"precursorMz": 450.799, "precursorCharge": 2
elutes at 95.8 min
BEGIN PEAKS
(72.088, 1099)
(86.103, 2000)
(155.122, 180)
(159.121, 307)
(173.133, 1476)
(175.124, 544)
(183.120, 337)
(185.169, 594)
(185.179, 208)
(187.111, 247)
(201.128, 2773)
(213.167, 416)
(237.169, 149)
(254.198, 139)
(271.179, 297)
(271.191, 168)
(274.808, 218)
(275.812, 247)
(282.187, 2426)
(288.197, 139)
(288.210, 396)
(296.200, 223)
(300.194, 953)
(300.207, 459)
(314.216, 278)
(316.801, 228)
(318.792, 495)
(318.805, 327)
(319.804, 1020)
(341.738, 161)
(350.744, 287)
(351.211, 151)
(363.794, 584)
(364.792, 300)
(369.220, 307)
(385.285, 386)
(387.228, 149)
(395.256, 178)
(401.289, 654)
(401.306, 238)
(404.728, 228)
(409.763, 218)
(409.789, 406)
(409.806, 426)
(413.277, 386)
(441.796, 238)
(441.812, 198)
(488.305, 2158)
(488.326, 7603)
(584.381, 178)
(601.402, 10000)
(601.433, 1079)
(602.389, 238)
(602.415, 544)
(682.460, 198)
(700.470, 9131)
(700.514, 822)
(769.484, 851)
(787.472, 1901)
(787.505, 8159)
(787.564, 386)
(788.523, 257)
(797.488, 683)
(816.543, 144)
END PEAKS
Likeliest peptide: LSVLSLLR, weak; else ISVLSLIR, weak
The I/L forms fit the peaks equally well.
Observed mass: 899.583 Da
Ions assigned (best match): 175.124 y1+, 288.197 y2+, 401.289 y3+, 488.326 y4+, 601.402 y5+, 700.470 y6+, 350.744 y6++, 787.505 y7+, 201.128 b2+, 300.194 b3+, 413.277 b4+, 271.179 y2-NH3+, 584.381 y5-NH3+, 682.460 y6-H2O+, 341.738 y6-H2O++, 769.484 y7-H2O+, 183.120 b2-H2O+, 282.187 b3-H2O+, 395.256 b4-H2O+, 173.133 a2+, 385.285 a4+, 441.796 precursor-H2O++, 187.111 int. SV, 387.228 int. SVLS, 602.415 y5+ 13C

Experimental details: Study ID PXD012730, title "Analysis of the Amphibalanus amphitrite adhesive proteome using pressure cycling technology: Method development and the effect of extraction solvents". organism=Amphibalanus amphitrite. Gummy glue peeled from barnacle baseplates; pressure-cycling extraction with various solvents, reduction/alkylation, pressure-assisted LysC then trypsin digestion, SPE desalting; C18 reversed-phase nanoLC-MS/MS on TripleTOF 5600+ with 140 min gradient. Conditions of this sample: material: adhesive (gummy glue). Cleaved with trypsin. Instrument of acquisition: TripleTOF 5600.